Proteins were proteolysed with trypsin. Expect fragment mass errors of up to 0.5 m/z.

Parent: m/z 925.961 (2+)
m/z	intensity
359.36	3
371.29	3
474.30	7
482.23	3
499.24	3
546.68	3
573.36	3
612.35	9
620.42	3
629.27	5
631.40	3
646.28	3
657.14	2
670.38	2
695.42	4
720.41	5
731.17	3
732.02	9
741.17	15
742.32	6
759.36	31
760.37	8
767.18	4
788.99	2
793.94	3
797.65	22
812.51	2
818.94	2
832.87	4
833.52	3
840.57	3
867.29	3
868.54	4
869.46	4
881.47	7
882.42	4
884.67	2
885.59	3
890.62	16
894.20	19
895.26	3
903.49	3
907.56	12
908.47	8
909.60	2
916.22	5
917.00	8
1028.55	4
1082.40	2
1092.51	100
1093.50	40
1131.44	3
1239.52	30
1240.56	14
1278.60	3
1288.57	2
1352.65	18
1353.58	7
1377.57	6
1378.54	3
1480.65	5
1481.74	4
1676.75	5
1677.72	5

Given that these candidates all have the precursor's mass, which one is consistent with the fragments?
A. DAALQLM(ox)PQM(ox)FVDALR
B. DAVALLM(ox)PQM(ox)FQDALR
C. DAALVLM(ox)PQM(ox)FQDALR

DAALQLM(ox)PQM(ox)FVDALR, choice A. Totals of matched b and y ions: 23 for A, 6 for B and 10 for C.

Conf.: 99%
Peaks accounted for: 474.30 [y_4] | 573.36 [y_5] | 720.41 [y_6] | 867.29 [y_7] | 1092.51 [y_9] | 1239.52 [y_10] | 620.42 [y_10++] | 1352.65 [y_11] | 1480.65 [y_12] | 797.65 [y_13++] | 832.87 [y_14++] | 868.54 [y_15++] | 371.29 [b_4] | 499.24 [b_5] | 612.35 [b_6] | 759.36 [b_7] | 1131.44 [b_10] | 1278.60 [b_11] | 1377.57 [b_12] | 1676.75 [b_15] | 732.02 [y_12-H2O++] | 482.23 [b_5-NH3] | 741.17 [y_12++ or b_7-H2O] | 917.00 [parent-H2O++] | 760.37 [b_7 isotope] | 1093.50 [y_9 isotope] | 1240.56 [y_10 isotope] | 1353.58 [y_11 isotope] | 1378.54 [b_12 isotope] | 1481.74 [y_12 isotope] | 1677.72 [b_15 isotope]